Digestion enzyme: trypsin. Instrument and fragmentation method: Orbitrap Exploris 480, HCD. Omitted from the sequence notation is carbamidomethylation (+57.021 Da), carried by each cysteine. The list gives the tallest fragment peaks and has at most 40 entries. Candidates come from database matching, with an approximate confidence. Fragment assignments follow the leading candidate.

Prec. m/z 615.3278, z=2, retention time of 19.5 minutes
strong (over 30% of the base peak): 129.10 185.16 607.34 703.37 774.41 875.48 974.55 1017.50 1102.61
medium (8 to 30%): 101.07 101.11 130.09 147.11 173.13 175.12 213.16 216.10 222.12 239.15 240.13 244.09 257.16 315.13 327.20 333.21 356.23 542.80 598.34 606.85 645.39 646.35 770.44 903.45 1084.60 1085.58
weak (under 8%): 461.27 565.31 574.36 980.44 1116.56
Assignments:
175.12,y1 +R
646.35,y6
703.37,y7 +G
774.41,y8 +A
903.45,y9 +Q(deam)
1017.50,y10 +N
1116.56,y11 +V
213.16,b2 +IV
327.20,b3 +N
185.16,a2
216.10,int. GGT
315.13,int. NQ(deam)A
Putative IDs:
- IVNQ(deam)AGGTEIAR (prob. 99%)
Chemical formula: C51H88N16O19
Precursor error: -0.1 ppm
Intensity explained: 36%
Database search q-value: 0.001
Taxon: Streptomyces albidoflavus
Order taken from the database: G7-A11